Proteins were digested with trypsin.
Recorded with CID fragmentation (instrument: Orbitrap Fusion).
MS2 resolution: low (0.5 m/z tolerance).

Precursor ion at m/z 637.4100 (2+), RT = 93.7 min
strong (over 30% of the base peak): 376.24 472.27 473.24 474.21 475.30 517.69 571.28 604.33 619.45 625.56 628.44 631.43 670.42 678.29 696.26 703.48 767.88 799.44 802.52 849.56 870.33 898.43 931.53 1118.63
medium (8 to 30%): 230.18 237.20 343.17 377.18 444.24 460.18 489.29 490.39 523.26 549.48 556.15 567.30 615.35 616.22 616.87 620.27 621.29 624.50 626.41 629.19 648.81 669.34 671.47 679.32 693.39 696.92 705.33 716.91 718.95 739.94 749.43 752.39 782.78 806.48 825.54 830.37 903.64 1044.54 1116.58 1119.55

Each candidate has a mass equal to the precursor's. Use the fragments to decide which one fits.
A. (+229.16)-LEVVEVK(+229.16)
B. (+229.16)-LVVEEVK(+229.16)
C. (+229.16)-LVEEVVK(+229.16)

A - (+229.16)-LEVVEVK(+229.16).

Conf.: 99%
Assignments: 376.24: y1, 472.27: b2, 628.44: prec-18(2+), 571.28: b3, 475.30: y2, 703.48: y4, 802.52: y5, 931.53: y6, 604.33: y3, 670.42: b4, 799.44: b5, 898.43: b6, 343.17: b1, 444.24: a2, 377.18: y1 iso1, 671.47: b4 iso1